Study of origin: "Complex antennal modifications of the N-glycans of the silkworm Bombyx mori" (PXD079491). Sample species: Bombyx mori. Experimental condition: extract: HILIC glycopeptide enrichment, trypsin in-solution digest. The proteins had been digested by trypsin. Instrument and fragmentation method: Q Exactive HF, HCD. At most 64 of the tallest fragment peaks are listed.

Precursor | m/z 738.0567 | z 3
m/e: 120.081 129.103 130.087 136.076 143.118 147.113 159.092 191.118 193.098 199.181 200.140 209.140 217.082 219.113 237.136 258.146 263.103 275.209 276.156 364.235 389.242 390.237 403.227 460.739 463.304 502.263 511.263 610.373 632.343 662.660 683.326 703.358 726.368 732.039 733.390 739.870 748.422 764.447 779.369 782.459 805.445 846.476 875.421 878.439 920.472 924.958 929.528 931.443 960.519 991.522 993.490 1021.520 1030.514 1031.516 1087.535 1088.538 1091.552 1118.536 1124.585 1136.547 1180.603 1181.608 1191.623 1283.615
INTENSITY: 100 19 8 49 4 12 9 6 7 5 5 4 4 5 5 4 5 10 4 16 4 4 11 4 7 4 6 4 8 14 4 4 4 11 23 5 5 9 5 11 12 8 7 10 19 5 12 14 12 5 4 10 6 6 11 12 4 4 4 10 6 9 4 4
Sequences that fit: {"LLHVFTAFFDTN[+0.9840]GSGTIDKK": "secure, 99%"}
Modifications: deamidation on N12 | Elemental formula: C102H154N24O31 | Calculated monoisotopic mass: 2211.1212 Da | Error: +12.2 ppm | Cleavages seen: 14 of 19 | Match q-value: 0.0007 | Species: Bombyx mori | Measured neutral mass: 2211.148 Da | Order not fixed by the main ion series: T6-A7, S14-I17
Ion assignments:
* 120.081 = imm. F
* 920.472 = y9
* 129.103 = y1-H2O
* 364.235 = b3
* 662.660 = y18^3
* 147.113 = y1
* 929.528 = b8
* 805.445 = y8
* 782.459 = b7
* 403.227 = y8^2
* 1136.547 = y11
* 1021.520 = y10
* 275.209 = y2
* 764.447 = b7-H2O
* 130.087 = y1-NH3
* 463.304 = b4
* 875.421 = y16^2
* 191.118 = internal AF-CO
* 511.263 = y10^2
* 199.181 = a2
* 263.103 = internal FD
* 924.958 = y17^2
* 219.113 = internal AF
* 748.422 = y7
* 237.136 = internal HV
* 390.237 = y3
* 460.739 = y9^2
* 1191.623 = b10
* 1118.536 = y11-H2O
* 610.373 = b5
* 993.490 = y18^2
* 502.263 = y10-H2O^2
* 1283.615 = y12
* 209.140 = internal HV-CO
* 217.082 = internal DT